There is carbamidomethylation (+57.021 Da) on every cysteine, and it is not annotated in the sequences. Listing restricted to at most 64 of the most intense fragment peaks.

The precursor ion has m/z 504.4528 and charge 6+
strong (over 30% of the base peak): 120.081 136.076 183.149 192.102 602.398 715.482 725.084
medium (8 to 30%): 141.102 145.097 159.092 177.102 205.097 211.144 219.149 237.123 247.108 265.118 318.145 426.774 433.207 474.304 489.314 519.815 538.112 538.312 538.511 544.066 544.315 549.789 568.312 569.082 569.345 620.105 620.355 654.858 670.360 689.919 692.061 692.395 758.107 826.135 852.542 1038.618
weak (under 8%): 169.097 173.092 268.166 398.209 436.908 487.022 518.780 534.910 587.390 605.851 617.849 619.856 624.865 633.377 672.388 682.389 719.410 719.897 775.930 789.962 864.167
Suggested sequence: YTAPLGFVVTRTHAELQVWHILSVRK (very high)
Modified residues: none | Molecular formula: C141H221N39O35 | Explained intensity: 71% | Neutral mass: 3020.673 Da | Order not shown by the fragments: Y1-T2, A3-P4, G6-F7, T10-H13, A14-E15, S23-K26
What each peak is:
Imm-F: 120.08
Imm-Y: 136.08
internal-AP-CO: 141.10
internal-TA-CO: 145.10
Imm-W: 159.09
internal-AP: 169.10
internal-TA: 173.09
internal-GF-CO: 177.10
internal-PL-CO: 183.15
internal-GF: 205.10
internal-PL: 211.14
a2: 237.12
b2-H2O: 247.11
b2: 265.12
internal-PLG: 268.17
b3-H2O: 318.15
y7²⁺: 426.77
b4: 433.21
y4: 489.31
y8²⁺: 519.82
y9²⁺: 569.35
y5: 602.40
y10-NH3²⁺: 624.87
y10²⁺: 633.38
y11²⁺: 689.92
y17³⁺: 692.06
y17³⁺+i: 692.40
y6: 715.48
y18³⁺: 725.08
y19³⁺: 758.11
y13²⁺: 789.96
y21³⁺: 826.14
y7: 852.54
y8: 1038.62

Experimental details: The protease here was trypsin. The spectra come from Orbitrap Exploris 480, and fragmentation was by HCD.